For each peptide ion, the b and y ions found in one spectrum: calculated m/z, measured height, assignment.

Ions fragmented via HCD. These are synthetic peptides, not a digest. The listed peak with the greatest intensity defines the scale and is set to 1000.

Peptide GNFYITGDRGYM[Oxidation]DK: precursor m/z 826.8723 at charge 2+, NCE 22
147.113:391 [y_1]
172.072:156 [b_2]
262.140:281 [y_2]
319.140:516 [b_3]
409.175:203 [y_3]
482.203:516 [b_4]
586.274:94 [y_10++]
595.287:453 [b_5]
667.806:359 [y_11++]
696.335:78 [b_6]
741.340:469 [y_12++]
753.820:62 [b_13++]
785.361:562 [y_6]
868.384:266 [b_8]
957.409:312 [y_8]
1024.485:156 [b_9]
1058.457:1000 [y_9]
1171.541:391 [y_10]
1244.569:172 [b_11]
1334.604:156 [y_11]
1391.605:219 [b_12]
1506.632:234 [b_13]

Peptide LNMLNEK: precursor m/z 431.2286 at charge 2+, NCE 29
147.113:130 [y_1]
228.134:590 [b_2]
276.155:170 [y_2]
317.665:20 [y_5++]
359.175:190 [b_3]
390.198:600 [y_3]
503.282:530 [y_4]
634.323:1000 [y_5]
748.366:950 [y_6]

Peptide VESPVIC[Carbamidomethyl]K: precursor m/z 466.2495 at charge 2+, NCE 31
147.113:60 [y_1]
229.118:860 [b_2]
307.143:770 [y_2]
308.678:280 [y_5++]
316.150:60 [b_3]
352.194:80 [y_6++]
413.203:60 [b_4]
420.228:680 [y_3]
519.296:130 [y_4]
616.349:580 [y_5]
703.381:1000 [y_6]
832.423:390 [y_7]

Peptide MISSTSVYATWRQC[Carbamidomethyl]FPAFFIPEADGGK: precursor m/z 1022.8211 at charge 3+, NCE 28
147.113:33 [y_1]
245.132:217 [b_2]
261.156:167 [y_3]
332.164:83 [b_3]
376.183:50 [y_4]
447.220:100 [y_5]
624.817:33 [y_12++]
673.315:1000 [y_7]
692.340:17 [b_12++]
698.351:17 [y_13++]
778.366:33 [y_14++]
786.399:133 [y_8]
920.446:33 [y_16++]
933.468:133 [y_9]
1013.486:17 [y_17++]
1064.010:50 [y_18++]
1080.536:67 [y_10]
1099.528:50 [y_19++]
1151.573:50 [y_11]
1181.060:133 [y_20++]
1230.594:50 [y_21++]
1248.626:167 [y_12]
1274.110:50 [y_22++]
1324.634:17 [y_23++]
1368.150:17 [y_24++]
1403.654:33 [b_24++]
1411.666:83 [y_25++]
1818.830:17 [b_15]

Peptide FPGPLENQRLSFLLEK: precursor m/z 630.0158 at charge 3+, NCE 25
147.113:64 [y_1]
245.128:127 [b_2]
302.150:48 [b_3]
624.359:159 [y_10++]
688.880:48 [y_11++]
745.422:64 [y_12++]
750.404:64 [b_13++]
793.949:238 [y_13++]
806.946:64 [b_14++]
822.459:1000 [y_14++]
870.986:206 [y_15++]
871.467:333 [b_15++]

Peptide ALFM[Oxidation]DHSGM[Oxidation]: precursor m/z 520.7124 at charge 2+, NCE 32
166.053:190 [y_1]
185.128:460 [b_2]
223.075:70 [y_2]
310.107:110 [y_3]
332.197:60 [b_3]
428.652:530 [y_7++]
447.166:180 [y_4]
485.194:110 [y_8++]
562.193:340 [y_5]
709.228:660 [y_6]
856.296:1000 [y_7]
969.380:50 [y_8]

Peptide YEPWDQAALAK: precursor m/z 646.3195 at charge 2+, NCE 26
147.113:10 [y_1]
218.150:10 [y_2]
293.113:120 [b_2]
500.267:1000 [y_9++]
601.367:20 [y_6]
716.394:60 [y_7]
902.473:50 [y_8]
999.526:260 [y_9]

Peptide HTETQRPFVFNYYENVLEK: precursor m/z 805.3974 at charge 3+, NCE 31
147.113:786 [y_1]
239.114:714 [b_2]
276.155:428 [y_2]
377.186:214 [b_6++]
389.239:571 [y_3]
488.308:143 [y_4]
548.780:214 [b_9++]
602.351:214 [y_5]
622.315:214 [b_10++]
679.336:786 [b_11++]
731.393:143 [y_6]
760.868:857 [b_12++]
782.888:143 [y_12++]
842.399:428 [b_13++]
894.457:286 [y_7]
906.921:857 [b_14++]
963.942:1000 [b_15++]
1013.476:571 [b_16++]
1024.018:214 [y_16++]
1057.520:214 [y_8]
1088.539:643 [y_17++]
1096.553:143 [b_9]
1139.063:929 [y_18++]
1171.563:143 [y_9]
1318.631:143 [y_10]

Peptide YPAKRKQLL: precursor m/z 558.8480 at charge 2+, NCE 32
132.102:10 [y_1]
245.186:40 [y_2]
261.123:90 [b_2]
332.160:30 [b_3]
428.790:50 [y_7++]
436.759:40 [b_7++]
477.316:1000 [y_8++]
493.301:140 [b_8++]
657.441:40 [y_5]
744.452:30 [b_6]
785.536:120 [y_6]
856.573:320 [y_7]
872.510:20 [b_7]
953.625:150 [y_8]